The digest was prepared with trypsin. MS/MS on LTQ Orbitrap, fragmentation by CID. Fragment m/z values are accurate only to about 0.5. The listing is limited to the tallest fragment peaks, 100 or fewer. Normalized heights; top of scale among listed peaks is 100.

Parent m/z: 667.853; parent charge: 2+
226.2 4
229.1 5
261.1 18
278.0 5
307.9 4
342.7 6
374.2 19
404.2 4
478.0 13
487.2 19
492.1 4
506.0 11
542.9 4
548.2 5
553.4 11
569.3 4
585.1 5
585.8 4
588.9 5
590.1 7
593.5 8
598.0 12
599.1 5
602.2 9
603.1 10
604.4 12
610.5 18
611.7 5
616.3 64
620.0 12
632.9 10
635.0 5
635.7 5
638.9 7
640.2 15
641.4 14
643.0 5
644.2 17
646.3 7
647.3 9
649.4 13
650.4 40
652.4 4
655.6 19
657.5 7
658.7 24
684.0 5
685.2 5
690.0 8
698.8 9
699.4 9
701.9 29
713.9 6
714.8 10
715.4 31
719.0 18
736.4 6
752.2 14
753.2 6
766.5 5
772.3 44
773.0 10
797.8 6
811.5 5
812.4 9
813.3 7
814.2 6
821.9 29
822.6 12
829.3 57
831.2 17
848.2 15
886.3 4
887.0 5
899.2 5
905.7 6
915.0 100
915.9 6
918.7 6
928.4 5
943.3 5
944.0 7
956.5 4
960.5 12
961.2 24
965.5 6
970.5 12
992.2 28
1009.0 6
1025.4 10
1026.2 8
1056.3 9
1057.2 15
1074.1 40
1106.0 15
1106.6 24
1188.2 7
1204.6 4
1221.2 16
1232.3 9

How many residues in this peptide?
11 amino acid residues.

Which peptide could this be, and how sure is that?
#1 IDNYNVELINK (prob. 0.99)

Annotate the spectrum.
ion	m/z
y2	261.1
y3	374.2
y4	487.2
y5	616.3
y6	715.4
y7	829.3
y8	992.2
y9	1106.6
y10	1221.2
b2	229.1
b4	506.0
b5	620.0
b6	719.0
b7	848.2
b8	961.2
y7-H2O	811.5
b5-NH3	603.1
b7-NH3	831.2
b8-H2O	943.3
b9-H2O	1056.3
a4	478.0
precursor-H2O(2+)	658.7

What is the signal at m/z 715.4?
Peak m/z 715.4 -> y6: the last 6 residues (VELINK), charge 1+.

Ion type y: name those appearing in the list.
y2, y3, y4, y5, y6, y7, y8, y9 and y10.